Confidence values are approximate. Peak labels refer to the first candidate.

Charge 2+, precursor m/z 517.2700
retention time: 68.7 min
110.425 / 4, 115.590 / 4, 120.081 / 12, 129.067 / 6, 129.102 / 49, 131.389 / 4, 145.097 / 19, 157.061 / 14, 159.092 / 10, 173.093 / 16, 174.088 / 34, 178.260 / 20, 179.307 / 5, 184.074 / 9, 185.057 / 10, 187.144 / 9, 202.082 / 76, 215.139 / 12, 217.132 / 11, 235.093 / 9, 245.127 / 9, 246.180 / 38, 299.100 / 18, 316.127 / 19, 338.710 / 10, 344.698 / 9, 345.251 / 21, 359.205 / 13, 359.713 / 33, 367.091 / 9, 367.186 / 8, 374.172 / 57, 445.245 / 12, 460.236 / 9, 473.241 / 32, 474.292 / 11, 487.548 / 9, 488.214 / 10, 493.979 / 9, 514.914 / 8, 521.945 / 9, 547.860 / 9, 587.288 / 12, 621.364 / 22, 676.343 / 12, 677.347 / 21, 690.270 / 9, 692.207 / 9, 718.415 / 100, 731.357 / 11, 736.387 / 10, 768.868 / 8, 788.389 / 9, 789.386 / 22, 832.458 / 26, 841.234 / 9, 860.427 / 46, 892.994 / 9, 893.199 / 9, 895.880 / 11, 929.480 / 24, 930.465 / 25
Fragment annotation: [(246.180, "y2"), (345.251, "y3"), (474.292, "y4"), (621.364, "y5"), (718.415, "y6"), (359.713, "y6^2+"), (832.458, "y7"), (202.082, "b2"), (316.127, "b3"), (184.074, "b2-H2O"), (185.057, "b2-NH3"), (299.100, "b3-NH3"), (174.088, "a2"), (374.172, "int. PFE"), (473.241, "int. PFEV"), (488.214, "int. NPFE"), (120.081, "immonium F")]
Possible identities:
1. NSNPFEVKV [confident]
Molecular formula: C46H72N12O15; Cleavages seen: 6 of 8; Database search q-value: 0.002; Source protein: Nucleolar protein 14 (NOP14, P78316); Species: Homo sapiens; Measured neutral mass: 1032.525 Da

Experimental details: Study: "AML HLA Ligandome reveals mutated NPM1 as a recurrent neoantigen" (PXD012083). Organism(s): Homo sapiens. Recorded for this sample: clinical group: acute myeloid leukemia; extract: HLA-bound peptides (immunoprecipitation). Digestion enzyme: none used. Fragmentation technique: HCD.